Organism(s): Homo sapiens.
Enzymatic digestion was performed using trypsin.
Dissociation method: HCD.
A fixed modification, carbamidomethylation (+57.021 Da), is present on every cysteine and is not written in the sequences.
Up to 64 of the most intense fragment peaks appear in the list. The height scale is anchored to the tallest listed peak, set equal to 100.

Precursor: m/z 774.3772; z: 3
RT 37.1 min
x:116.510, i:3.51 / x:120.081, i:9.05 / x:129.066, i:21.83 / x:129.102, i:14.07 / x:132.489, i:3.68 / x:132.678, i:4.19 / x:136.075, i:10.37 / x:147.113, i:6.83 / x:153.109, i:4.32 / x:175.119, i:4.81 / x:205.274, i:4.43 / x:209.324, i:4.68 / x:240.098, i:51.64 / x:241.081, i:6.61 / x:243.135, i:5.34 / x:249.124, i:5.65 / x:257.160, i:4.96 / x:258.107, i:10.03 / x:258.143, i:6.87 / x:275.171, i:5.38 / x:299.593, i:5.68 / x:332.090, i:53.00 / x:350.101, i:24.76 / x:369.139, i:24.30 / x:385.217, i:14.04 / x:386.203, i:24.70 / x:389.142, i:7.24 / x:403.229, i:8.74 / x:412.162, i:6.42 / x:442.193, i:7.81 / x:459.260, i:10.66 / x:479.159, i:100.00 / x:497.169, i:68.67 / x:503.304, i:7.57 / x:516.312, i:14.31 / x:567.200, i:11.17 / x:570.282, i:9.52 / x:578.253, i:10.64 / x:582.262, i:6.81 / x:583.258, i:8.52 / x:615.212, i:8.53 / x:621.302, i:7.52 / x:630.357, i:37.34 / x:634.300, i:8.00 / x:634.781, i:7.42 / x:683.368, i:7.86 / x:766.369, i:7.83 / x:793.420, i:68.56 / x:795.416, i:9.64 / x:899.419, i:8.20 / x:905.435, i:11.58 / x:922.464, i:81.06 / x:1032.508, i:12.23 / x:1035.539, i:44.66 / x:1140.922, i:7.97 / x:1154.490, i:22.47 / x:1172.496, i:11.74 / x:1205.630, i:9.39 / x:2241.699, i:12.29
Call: EQESEKPSQELLEYNIQQK as its M+1 isotope [strong, 85%]
Explained intensity: 52%
Measured neutral mass: 2320.110 Da (M+1 peak)
Labelled peaks:
129.102 y1-H2O
136.075 imm. Y
147.113 y1
240.098 b2-H2O
241.081 b2-NH3
243.135 int(EL)
257.160 y2-H2O
258.107 b2
258.143 y2-NH3
275.171 y2
369.139 b3-H2O
385.217 y3-H2O
386.203 y3-NH3
403.229 y3
442.193 int(PSQE)
516.312 y4
630.357 y5
634.300 b11-H2O++
634.781 b11-NH3++
793.420 y6
795.416 y13++
905.435 y7-NH3
922.464 y7
1035.539 y8
1154.490 b10-H2O
1172.496 b10